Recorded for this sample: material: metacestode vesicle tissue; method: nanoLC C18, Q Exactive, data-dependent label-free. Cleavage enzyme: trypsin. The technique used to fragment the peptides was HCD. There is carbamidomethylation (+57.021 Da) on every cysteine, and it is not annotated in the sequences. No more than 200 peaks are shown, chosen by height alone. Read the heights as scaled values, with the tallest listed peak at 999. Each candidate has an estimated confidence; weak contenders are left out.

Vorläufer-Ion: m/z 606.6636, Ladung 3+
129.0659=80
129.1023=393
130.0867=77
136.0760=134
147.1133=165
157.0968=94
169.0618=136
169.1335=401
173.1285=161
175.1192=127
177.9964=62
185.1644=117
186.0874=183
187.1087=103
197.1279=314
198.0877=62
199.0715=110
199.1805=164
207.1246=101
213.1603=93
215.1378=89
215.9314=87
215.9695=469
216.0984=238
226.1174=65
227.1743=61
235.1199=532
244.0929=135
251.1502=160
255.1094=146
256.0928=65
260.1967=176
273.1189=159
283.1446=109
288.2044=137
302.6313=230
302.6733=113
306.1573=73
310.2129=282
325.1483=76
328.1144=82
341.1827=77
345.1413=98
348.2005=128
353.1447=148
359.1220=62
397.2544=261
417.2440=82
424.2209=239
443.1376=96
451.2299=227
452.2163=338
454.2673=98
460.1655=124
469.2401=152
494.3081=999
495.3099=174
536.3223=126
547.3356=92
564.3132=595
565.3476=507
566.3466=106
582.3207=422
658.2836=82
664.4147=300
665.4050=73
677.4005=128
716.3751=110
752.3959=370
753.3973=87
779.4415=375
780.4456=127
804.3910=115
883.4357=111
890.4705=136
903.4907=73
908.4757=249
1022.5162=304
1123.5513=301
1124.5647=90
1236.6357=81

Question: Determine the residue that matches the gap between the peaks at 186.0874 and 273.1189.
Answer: Difference 87.0315, in line with serine (S) (residue mass 87.0320).

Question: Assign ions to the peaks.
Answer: 147.1133 y_1 +K, 260.1967 y_2 +L, 397.2544 y_3 +H, 494.3081 y_4 +P, 565.3476 y_5 +A, 664.4147 y_6 +V, 779.4415 y_7 +D, 908.4757 y_8 +E, 1022.5162 y_9 +N, 186.0874 b_2 +QG, 273.1189 b_3 +S, 469.2401 b_5 +PV, 582.3207 b_6 +L, 129.1023 y_1-H2O, 130.0867 y_1-NH3, 890.4705 y_8-H2O, 169.0618 b_2-NH3, 255.1094 b_3-H2O, 256.0928 b_3-NH3, 353.1447 b_4-NH3, 451.2299 b_5-H2O, 452.2163 b_5-NH3, 564.3132 b_6-H2O, 677.4005 b_7-H2O, 169.1335 int PV-CO, 185.1644 int VL-CO, 197.1279 int PV, 198.0877 int TN-H2O, 199.1805 int LI-CO, 207.1246 int PH-CO, 213.1603 int VL, 215.1378 int IT, 216.0984 int TN, 227.1743 int LI, 235.1199 int PH, 244.0929 int NE, 251.1502 int HL, 306.1573 int APH, 310.2129 int PVL, 341.1827 int GSPV, 345.1413 int TNE, 348.2005 int PHL, 359.1220 int NED, 460.1655 int TNED, 495.3099 y_4 isotope, 566.3466 y_5 isotope, 780.4456 y_7 isotope

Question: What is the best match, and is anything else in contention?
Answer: QGSPVLITNEDVAPHLK (firm)

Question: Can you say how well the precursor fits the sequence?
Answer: That is an error of +0.4 ppm, since the calculated m/z is 606.6634.